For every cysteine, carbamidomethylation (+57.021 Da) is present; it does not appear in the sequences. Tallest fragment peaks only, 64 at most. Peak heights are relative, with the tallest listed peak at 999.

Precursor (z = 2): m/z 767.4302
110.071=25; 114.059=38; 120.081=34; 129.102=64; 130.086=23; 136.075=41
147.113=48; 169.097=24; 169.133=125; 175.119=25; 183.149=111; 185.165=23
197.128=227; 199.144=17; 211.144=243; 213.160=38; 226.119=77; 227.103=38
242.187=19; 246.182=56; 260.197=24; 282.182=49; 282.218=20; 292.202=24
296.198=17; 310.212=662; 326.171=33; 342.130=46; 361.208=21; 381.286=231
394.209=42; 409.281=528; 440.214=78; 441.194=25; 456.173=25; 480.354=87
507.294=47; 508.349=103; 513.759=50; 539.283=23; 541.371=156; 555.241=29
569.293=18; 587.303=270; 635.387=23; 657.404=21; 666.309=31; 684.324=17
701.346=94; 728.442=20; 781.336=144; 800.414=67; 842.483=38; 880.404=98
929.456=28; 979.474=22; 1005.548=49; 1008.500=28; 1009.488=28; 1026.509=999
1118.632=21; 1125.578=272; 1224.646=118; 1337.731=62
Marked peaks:
y1 +K: 147.113
y2 +V: 246.182
y3 +D: 361.208
y5 +PE: 587.303
y6 +N: 701.346
y7 +V: 800.414
y8 +E: 929.456
y9 +P: 1026.509
y9^2: 513.759
y10 +V: 1125.578
y11 +V: 1224.646
y12 +L: 1337.731
b2 +VP: 197.128
b3 +L: 310.212
b4 +V: 409.281
b5 +V: 508.349
y1-18: 129.102
y1-17: 130.086
y5-18: 569.293
y6-17: 684.324
y9-18: 1008.500
y9-17: 1009.488
b3-18: 292.202
a2: 169.133
a3: 282.218
a4: 381.286
a5: 480.354
int PL-28: 183.149
int LV-28: 185.165
int VV: 199.144
int PL: 211.144
int LV: 213.160
int PE: 227.103
int VVP: 296.198
int VPE: 326.171
int PED: 342.130
int PEVN: 440.214
int NPED: 456.173
int PEVNPE: 666.309
Ranked matches:
1. VPLVVPEVNPEDVK, 0.99
Modified residues: none | Chemical formula: C70H116N16O22 | Error: +0.5 ppm | Bonds covered: 11 of 13 | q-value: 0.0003 | From protein: Aspartate-semialdehyde dehydrogenase (asd, A0A857DJ97) | Residues: 102-115 | Observed mass: 1532.846 Da | Residues whose order the peaks leave open: V1-P2, P10-E11

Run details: The digesting enzyme was trypsin. Acquisition: HCD on Orbitrap Exploris 480.